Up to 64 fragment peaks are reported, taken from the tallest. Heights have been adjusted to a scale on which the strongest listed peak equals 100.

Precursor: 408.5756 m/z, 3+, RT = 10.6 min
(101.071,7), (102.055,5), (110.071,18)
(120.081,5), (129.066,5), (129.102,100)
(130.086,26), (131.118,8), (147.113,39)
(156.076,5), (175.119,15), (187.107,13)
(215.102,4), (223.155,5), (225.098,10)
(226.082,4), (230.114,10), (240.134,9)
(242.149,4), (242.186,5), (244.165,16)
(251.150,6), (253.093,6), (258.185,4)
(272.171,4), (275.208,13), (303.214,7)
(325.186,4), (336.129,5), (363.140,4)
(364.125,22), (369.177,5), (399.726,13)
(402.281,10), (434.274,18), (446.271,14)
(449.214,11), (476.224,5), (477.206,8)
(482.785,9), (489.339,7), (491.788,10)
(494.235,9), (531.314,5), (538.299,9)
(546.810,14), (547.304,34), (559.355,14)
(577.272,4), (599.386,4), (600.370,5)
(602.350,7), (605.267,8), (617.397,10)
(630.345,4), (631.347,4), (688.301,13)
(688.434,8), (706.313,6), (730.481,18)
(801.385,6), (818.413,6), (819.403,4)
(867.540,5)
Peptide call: IQN[Deamidated]HIQTLKK (0.98)
PTMs: deamidation on N3
Chemical formula: C54H94N16O16
Precursor error: +1.3 ppm
Intensity explained: 54%
Bond coverage: 7 of 9
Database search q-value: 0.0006
From protein: Dystrophin (DMD, P11532)
Taxon: Homo sapiens
Precursor neutral mass: 1222.705 Da
Assignments: 147.113 y1 +K; 275.208 y2 +K; 489.339 y4 +TL; 617.397 y5 +Q; 730.481 y6 +I; 867.540 y7 +H; 434.274 y7++; 491.788 y8++ +N[Deamidated]; 242.149 b2 +IQ; 494.235 b4 +N[Deamidated]H; 129.102 y1-H2O; 130.086 y1-NH3; 599.386 y5-H2O; 600.370 y5-NH3; 482.785 y8-H2O++; 546.810 y9-H2O++; 547.304 y9-NH3++; 476.224 b4-H2O; 477.206 b4-NH3; 818.413 b7-H2O; 819.403 b7-NH3; 101.071 imm(Q); 110.071 imm(H)

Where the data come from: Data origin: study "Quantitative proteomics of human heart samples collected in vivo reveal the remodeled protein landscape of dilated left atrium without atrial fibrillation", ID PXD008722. Sample source (organism): Homo sapiens. The sample: material: right atrium biopsy; clinical group: mitral valve regurgitation; fraction: 8. Protease: trypsin. Spectra were recorded on Q Exactive using HCD fragmentation.